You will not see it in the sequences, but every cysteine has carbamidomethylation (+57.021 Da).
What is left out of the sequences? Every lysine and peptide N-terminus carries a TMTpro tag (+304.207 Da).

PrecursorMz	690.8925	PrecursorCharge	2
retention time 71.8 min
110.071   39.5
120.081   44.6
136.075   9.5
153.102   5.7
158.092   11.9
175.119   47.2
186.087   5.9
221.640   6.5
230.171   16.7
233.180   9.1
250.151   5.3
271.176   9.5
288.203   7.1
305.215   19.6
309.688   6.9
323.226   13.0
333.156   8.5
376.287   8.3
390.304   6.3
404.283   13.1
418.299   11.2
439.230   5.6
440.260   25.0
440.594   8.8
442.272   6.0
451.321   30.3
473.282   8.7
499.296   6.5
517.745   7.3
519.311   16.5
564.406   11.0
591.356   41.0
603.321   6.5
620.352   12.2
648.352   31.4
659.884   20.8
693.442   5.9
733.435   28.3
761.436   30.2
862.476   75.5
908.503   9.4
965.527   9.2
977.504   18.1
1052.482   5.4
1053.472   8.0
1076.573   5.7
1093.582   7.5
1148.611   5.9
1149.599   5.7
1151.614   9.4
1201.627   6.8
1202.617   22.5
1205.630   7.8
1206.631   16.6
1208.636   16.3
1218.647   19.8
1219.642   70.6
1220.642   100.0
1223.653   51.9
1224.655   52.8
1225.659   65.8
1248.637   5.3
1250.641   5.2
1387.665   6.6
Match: VDEIFGQLR
Match probability: 99%
Calculated monoisotopic mass: 1379.7734 Da
Mass error: -2.1 ppm
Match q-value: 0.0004
Organism: Homo sapiens
Neutral mass: 1379.770 Da
Stretches of unproven order: none
Labelled peaks:
ion	m/z
Imm-F	120.08
y1-NH3	158.09
y1	175.12
y2-NH3	271.18
y2	288.20
tag ion	305.22
int(FGQ)	333.16
a1	376.29
b1	404.28
y4	473.28
b2	519.31
y5-NH3	603.32
y5	620.35
b3	648.35
y6	733.44
b4	761.44
y7	862.48
b5	908.50
b6	965.53
y8	977.50
b7	1093.58

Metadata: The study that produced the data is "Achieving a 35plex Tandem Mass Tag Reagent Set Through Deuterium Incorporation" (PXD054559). The sample analysed here came from Homo sapiens. Sample details: material: cells. Enzymatic digestion was performed using trypsin. The peptide ions were fragmented by HCD.